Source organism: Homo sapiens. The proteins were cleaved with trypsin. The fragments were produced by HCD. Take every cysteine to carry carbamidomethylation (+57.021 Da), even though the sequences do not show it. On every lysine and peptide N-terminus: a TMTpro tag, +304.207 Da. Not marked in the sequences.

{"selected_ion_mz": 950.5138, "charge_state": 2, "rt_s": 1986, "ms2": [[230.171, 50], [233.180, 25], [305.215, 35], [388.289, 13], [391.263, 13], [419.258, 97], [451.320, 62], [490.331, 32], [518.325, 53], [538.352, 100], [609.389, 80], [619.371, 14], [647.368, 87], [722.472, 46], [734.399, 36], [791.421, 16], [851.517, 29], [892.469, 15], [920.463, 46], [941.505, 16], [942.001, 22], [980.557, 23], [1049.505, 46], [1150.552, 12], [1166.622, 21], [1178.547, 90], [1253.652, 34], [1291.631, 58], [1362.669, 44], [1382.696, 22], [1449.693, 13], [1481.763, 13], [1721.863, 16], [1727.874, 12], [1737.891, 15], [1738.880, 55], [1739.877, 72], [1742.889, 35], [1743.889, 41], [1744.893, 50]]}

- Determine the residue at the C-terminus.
  K (lysine).

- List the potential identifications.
  NVESGEEELASK
P(correct): 99%

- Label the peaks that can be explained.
    538.35 y2
  419.26 b1
  1178.55 b8
  647.37 b3
  609.39 y3
  451.32 y1
  1291.63 b9
  518.33 b2
  1049.51 b7
  722.47 y4
  920.46 b6
  1362.67 b10
  734.40 b4
  305.22 whole tag
  1253.65 y9
  490.33 a2
  851.52 y5
  980.56 y6
  942.00 parent-NH3++
  1382.70 y10
  1166.62 y8
  941.51 parent-H2O++
  791.42 b5
  892.47 a6
  619.37 a3
  391.26 a1
  1449.69 b11
  1481.76 y11
  1150.55 a8

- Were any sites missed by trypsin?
  Count: 0.

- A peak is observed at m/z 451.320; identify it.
  m/z 451.320 represents y1, namely the last residue (K), charge 1+.

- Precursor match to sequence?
  The expected m/z is 950.5114, making the error +2.5 ppm.

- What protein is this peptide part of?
  Serine/threonine-protein phosphatase PGAM5, mitochondrial (PGAM5, Q96HS1), residues 77 to 88.